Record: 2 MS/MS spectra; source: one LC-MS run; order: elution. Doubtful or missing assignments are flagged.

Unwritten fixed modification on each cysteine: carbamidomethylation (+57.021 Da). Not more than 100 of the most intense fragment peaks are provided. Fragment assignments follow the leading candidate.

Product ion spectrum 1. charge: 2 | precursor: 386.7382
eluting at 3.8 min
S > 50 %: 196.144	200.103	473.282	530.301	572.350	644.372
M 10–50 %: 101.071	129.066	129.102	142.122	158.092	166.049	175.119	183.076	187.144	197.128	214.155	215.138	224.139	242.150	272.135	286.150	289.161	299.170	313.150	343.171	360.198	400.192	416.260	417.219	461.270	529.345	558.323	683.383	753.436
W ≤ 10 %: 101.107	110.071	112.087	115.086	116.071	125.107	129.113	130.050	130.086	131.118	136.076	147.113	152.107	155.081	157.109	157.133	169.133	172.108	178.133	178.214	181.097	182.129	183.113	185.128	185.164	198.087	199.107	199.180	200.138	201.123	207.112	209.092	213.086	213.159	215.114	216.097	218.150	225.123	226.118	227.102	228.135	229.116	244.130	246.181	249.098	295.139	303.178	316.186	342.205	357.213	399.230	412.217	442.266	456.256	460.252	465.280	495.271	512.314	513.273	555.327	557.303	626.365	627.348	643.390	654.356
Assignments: [(101.107, "a1"), (112.087, "imm. R-NH3"), (129.113, "imm. R"), (157.109, "y1-H2O"), (158.092, "y1-NH3"), (175.119, "y1"), (215.114, "y2-NH3"), (226.118, "b2-H2O"), (227.102, "b2-NH3"), (244.130, "b2"), (357.213, "b3"), (399.230, "y4-NH3"), (416.260, "y4"), (512.314, "y5-NH3"), (529.345, "y5"), (626.365, "y6-H2O"), (627.348, "y6-NH3"), (644.372, "y6")]
Candidate peptides: {"KDLALGR": 0.70, "something unlisted": 0.30}

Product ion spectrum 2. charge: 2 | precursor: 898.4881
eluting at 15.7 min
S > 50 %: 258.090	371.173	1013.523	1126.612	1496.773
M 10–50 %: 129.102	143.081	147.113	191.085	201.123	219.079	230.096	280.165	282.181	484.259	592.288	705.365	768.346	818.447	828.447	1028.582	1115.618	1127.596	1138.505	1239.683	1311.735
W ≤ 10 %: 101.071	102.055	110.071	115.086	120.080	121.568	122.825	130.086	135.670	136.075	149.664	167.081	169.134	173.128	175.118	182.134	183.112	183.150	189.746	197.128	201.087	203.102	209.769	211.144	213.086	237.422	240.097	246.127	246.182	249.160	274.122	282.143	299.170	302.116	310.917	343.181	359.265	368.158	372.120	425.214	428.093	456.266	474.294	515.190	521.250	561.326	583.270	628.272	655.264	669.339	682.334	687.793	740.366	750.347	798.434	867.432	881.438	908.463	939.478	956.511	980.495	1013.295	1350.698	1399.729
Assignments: none made
Candidate peptides: none found

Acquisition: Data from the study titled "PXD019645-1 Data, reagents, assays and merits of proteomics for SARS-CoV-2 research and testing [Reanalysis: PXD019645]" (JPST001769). The data also served to build spectral libraries for DIA and PRM assays of SARS-CoV-2 proteins. Enzymatic digestion was performed using trypsin. Instrument of acquisition: Orbitrap Fusion Lumos.